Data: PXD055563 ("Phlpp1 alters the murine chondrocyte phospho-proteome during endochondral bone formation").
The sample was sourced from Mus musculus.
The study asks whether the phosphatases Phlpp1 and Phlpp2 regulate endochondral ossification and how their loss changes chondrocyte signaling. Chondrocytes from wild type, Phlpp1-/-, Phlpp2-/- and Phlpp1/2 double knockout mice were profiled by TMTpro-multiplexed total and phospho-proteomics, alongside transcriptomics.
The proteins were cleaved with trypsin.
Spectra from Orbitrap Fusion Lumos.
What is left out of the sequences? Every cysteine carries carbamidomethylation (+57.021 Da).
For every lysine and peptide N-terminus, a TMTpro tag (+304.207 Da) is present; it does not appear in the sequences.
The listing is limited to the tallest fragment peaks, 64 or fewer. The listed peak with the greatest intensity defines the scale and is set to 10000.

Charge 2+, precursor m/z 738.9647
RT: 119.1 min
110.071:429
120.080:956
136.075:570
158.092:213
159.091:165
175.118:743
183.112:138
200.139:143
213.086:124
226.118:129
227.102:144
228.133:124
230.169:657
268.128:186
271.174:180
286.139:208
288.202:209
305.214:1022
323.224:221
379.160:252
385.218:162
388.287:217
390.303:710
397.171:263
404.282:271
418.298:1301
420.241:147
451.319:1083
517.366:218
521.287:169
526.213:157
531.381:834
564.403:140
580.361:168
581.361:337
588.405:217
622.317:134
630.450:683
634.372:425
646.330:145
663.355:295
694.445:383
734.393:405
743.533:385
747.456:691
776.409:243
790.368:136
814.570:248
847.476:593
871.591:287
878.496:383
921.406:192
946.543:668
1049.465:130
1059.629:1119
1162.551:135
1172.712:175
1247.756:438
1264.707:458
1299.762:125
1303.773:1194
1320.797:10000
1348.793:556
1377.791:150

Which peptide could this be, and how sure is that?
1. ILVLAGFGNLR, very high, 99%

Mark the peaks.
ion	m/z
b1	418.298
y10	1059.629
whole tag	305.214
imm. F	120.080
b2	531.381
y1	175.118
a1	390.303
b3	630.450
y9	946.543
y8	847.476
y7	734.393
b4	743.533
y6	663.355
b6	871.591
b5	814.570
y1-NH3	158.092
y2	288.202
y2-NH3	271.174
y3-NH3	385.218
y6-NH3	646.330

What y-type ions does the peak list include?
y1, y2, y6, y7, y8, y9 and y10.

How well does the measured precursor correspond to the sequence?
The calculated m/z is 738.9647, so the error is 0.0 ppm.